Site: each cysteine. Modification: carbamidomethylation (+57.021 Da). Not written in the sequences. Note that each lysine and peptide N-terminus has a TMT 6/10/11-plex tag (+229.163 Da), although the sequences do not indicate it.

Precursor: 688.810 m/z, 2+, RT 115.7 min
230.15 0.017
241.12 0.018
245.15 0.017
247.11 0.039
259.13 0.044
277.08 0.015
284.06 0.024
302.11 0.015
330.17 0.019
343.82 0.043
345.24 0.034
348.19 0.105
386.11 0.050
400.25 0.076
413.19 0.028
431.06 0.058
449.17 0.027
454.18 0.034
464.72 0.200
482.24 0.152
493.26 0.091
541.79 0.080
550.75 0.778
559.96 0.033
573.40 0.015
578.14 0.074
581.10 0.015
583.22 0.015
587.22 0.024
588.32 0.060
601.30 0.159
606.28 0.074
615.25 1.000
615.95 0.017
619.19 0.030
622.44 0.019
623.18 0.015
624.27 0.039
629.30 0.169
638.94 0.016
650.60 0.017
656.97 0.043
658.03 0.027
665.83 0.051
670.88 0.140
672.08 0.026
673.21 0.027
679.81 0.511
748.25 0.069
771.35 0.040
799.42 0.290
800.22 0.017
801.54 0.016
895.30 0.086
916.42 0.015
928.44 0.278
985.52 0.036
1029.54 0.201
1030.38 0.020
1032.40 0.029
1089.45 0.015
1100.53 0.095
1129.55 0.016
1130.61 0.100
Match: DHFGLEGDEE [secure]
Molecular formula: C56[13C]4H86N13[15N]O23
Share of listed intensity explained: 74%
Bond coverage: 8 of 9
Protein match: Talin 1 (Tln1, G3V852)
Termini: one end was not made by the enzyme
Residues the ladder does not order: G4-L5
Peak annotations: 277.08 y2+ +EE, 449.17 y4+ +GD, 578.14 y5+ +E, 748.25 y7+ +GL, 895.30 y8+ +F, 1032.40 y9+ +H, 345.24 b1+ +D, 482.24 b2+ +H, 629.30 b3+ +F, 799.42 b5+ +GL, 928.44 b6+ +E, 464.72 b6++, 985.52 b7+ +G, 493.26 b7++, 1100.53 b8+ +D, 550.75 b8++, 615.25 b9++ +E, 259.13 y2-H2O+, 431.06 y4-H2O+, 673.21 y6-H2O+, 541.79 b8-H2O++, 454.18 a2+, 601.30 a3+, 771.35 a5+, 679.81 precursor-H2O++, 800.22 b5+ 13C

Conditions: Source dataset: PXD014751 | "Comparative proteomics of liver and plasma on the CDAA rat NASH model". The sample was prepared from Rattus norvegicus. Conditions of this sample: strain: Han Wistar (RjHan:WI); time: 12 weeks on diet; diet: CDAA and CSAA animals mixed in one TMT plex. Peptides were generated by digestion with trypsin. The instrument was Orbitrap Fusion Lumos, and the fragmentation method was CID. Fragment m/z values are accurate only to about 0.5.